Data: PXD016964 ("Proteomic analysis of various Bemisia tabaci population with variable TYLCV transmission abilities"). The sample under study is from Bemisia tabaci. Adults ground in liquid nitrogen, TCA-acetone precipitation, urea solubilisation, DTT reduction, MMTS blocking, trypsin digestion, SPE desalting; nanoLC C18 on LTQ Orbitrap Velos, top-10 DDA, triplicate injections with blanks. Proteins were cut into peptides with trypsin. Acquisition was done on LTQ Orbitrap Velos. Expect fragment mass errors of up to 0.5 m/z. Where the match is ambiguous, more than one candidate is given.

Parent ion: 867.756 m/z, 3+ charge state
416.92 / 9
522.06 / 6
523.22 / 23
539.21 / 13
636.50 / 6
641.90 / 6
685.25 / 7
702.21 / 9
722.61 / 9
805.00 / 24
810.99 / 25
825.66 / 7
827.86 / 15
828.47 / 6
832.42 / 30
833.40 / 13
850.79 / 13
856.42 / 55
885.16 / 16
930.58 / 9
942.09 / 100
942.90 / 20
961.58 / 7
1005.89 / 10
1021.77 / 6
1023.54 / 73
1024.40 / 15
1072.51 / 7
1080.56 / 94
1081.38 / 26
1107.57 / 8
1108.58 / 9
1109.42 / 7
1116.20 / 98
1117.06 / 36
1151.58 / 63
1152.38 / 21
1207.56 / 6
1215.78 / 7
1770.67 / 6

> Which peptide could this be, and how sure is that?
GNQAANYNNPLYSAYQPVIPNHR (prob. 99%)

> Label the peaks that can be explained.
416.92 (y7++) | 523.22 (y4) | 539.21 (b6-NH3) | 636.50 (y5) | 702.21 (b7-NH3) | 722.61 (y12++) | 810.99 (y21+++) | 827.86 (y14++) | 832.42 (y7) | 885.16 (y15++) | 942.09 (y16++) | 1023.54 (y17++) | 1080.56 (y18++) | 1116.20 (y19++) | 1151.58 (y20++) | 1215.78 (y21++)

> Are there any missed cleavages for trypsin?
There are none.

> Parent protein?
Sex-lethal (BEMITA_LOCUS10365, A0A451FV24), residues 224 to 246.

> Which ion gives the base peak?
The peak at m/z 942.09 belongs to y16++, i.e. the last 16 residues (NNPLYSAYQPVIPNHR), charge 2+.